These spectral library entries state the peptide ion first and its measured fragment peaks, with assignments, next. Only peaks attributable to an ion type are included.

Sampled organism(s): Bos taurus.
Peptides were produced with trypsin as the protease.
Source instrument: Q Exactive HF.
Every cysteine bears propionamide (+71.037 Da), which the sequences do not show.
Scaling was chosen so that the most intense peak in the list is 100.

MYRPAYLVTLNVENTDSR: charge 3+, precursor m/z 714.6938
169.096	16	internal-PA
173.128	61	internal-VT-CO
175.119	9	y1+
183.113	10	internal-VT-H2O
187.145	25	internal-TL-CO
201.124	29	internal-VT
215.139	12	internal-TL
262.151	76	y2+
448.224	13	b7++
478.225	15	y4+
497.757	13	b8++
539.282	23	b9-H2O++
548.289	13	b9++
548.789	16	b9++ isotope
592.268	51	y5+
595.829	11	b10-H2O++
703.294	11	y6-H2O+
721.312	100	y6+
754.367	12	a6+
782.362	55	b6+
820.378	51	y7+
895.447	93	b7+
917.395	26	y8-NH3+
934.421	100	y8+
966.520	20	a8+
994.517	45	b8+
1030.476	15	y9-NH3+
1047.512	16	y9+
1077.555	32	b9-H2O+
1095.574	36	b9+
1131.534	18	y10-NH3+
1148.560	36	y10+
1322.693	17	b11+
Confidence: 99%

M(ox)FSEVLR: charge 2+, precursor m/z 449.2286
72.081	36	Imm-V
84.045	9	Imm-E-H2O
86.097	100	Imm-L/I
102.055	14	Imm-E
120.081	29	Imm-F
158.093	7	y1-NH3+
175.119	25	y1+
267.117	27	a2+
288.203	15	y2+
382.140	6	b3+
387.270	15	y3+
417.229	35	p-CH4SO++
516.316	14	y4+
603.345	38	y5+
Confidence: 99%

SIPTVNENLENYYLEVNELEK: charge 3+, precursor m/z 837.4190
173.129	76	a2+
201.123	32	b2+
258.147	14	y2-H2O+
276.158	10	y2+
280.165	11	b3-H2O+
389.235	11	y3+
541.263	12	internal-PTVNE
632.331	29	y5+
655.306	18	internal-PTVNEN
731.390	50	y6+
842.436	12	y7-H2O+
860.438	100	y7+
973.522	85	y8+
1136.584	45	y9+
1211.591	9	b11+
1413.685	10	y11+
Confidence: 90%

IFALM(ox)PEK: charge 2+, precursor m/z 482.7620
70.066	16	Imm-P
84.045	6	Imm-E-H2O
84.081	8	Imm-K-NH3
86.097	100	Imm-L/I
102.055	4	Imm-E
120.081	28	Imm-F
129.102	12	y1-H2O+
130.086	9	y1-NH3+
147.112	7	y1+
233.165	28	a2+
261.160	10	b2+
332.197	2	b3+
355.197	2	y3-H2O+
373.209	17	y3+
479.232	2	internal-FALM(ox)
520.244	3	y4+
633.326	3	y5+
640.364	10	y6-CH4SO+
689.364	2	b6+
704.365	16	y6+
787.435	4	y7-CH4SO+
851.433	6	y7+
Confidence: 99%

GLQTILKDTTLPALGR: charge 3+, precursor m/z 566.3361
141.102	5	internal-PA-CO
143.117	17	a2+
169.097	6	internal-PA
171.113	8	b2+
175.119	14	y1+
187.144	7	internal-TI-CO
215.140	4	internal-TI
232.140	5	y2+
242.152	4	internal-LQ
257.160	35	y5++
313.703	3	y6++
345.225	9	y3+
416.263	15	y4+
458.260	7	internal-LKDT
495.294	7	b5-H2O+
496.288	4	y5-NH3+
513.313	100	b5+
527.301	4	b10-H2O++
592.855	3	b11++
626.395	10	b6+
727.446	5	y7+
755.440	5	y14-NH3++
828.484	4	y8+
943.522	8	y9+
1053.590	8	b10-H2O+
1071.590	6	b10+
Confidence: 99%

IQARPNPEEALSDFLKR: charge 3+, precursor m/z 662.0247
175.119	26	y1+
212.103	7	internal-PN
225.123	10	b2-NH3+
227.103	8	internal-PE
242.150	25	b2+
303.214	6	y2+
340.695	7	b6++
356.145	10	internal-PEE
383.218	18	y6++
389.223	6	b7++
416.299	6	y3+
445.230	6	b8-NH3++
453.739	20	b8++
469.287	7	b4+
475.274	10	y8++
509.752	6	b9-NH3++
518.264	44	b9++
530.792	9	y9-H2O++
553.787	18	b10++
563.369	33	y4+
644.330	7	y11-NH3++
678.389	20	y5+
680.382	50	b6+
765.423	100	y6+
863.459	16	y15-NH3++
871.957	37	y15++
878.503	45	y7+
906.475	18	b8+
926.973	7	y16-H2O++
927.482	10	y16-NH3++
935.990	27	y16++
949.551	34	y8+
1035.527	21	b9+
1060.571	6	y9-H2O+
1078.585	44	y9+
1106.560	30	b10+
Confidence: 99%